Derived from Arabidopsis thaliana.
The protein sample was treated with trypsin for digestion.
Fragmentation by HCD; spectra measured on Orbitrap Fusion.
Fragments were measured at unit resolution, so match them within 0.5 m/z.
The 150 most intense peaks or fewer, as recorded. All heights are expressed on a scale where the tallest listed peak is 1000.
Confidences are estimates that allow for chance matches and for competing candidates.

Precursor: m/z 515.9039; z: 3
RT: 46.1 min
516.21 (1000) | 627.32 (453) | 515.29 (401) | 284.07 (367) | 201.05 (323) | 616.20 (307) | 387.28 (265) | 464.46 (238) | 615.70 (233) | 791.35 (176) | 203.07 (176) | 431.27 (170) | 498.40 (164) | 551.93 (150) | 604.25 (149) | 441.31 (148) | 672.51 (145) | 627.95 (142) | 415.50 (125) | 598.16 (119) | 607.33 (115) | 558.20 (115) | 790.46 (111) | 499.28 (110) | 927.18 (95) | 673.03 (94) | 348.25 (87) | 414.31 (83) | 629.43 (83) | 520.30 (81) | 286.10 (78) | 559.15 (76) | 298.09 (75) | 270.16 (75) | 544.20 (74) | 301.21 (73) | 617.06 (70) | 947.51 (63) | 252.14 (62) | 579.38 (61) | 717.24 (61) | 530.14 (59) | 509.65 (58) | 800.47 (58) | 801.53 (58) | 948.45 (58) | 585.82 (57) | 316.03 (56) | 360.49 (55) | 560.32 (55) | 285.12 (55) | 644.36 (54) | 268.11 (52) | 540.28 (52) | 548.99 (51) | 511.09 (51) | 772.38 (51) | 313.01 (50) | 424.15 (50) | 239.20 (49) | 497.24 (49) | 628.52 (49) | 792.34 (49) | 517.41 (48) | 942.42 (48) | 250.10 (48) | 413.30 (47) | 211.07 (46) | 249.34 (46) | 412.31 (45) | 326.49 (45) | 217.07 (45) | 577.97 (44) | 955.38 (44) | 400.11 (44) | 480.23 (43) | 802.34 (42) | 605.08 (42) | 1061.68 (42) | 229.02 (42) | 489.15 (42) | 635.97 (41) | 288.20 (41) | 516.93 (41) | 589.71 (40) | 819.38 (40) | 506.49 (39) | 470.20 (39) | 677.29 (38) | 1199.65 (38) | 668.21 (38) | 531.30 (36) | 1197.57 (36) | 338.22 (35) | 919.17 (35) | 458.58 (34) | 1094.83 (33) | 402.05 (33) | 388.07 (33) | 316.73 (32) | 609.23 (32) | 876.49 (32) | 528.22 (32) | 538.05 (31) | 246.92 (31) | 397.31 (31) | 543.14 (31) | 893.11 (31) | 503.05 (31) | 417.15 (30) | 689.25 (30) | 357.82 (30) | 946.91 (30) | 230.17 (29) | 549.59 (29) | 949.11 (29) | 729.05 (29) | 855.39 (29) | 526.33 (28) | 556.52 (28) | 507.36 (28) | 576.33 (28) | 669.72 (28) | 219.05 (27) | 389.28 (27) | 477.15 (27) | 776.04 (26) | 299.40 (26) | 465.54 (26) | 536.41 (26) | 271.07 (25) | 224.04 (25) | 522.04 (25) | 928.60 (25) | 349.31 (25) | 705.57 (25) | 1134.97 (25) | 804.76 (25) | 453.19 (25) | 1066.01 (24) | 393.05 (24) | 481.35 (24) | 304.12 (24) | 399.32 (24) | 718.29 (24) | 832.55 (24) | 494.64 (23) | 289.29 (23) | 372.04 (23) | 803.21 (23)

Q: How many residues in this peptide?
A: Its length is 13 residues.

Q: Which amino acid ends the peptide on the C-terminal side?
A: Glutamine, written Q.

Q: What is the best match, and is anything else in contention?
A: DSIDSTHYPVFHQ (0.99)

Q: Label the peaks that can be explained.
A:
ion	m/z
y2	284.07
y4	530.14
y5	627.32
y6	790.46
y7²⁺	464.46
y10²⁺	616.20
y11²⁺	672.51
b2	203.07
b3	316.03
b3-H2O	298.09
a3	288.20
y3 or b4	431.27
y9²⁺ or b10²⁺	558.20

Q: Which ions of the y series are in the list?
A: y2, y4, y5, y6, y7, y10 and y11.

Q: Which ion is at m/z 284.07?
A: m/z 284.07 represents y2, namely the last 2 residues (HQ), charge 1+.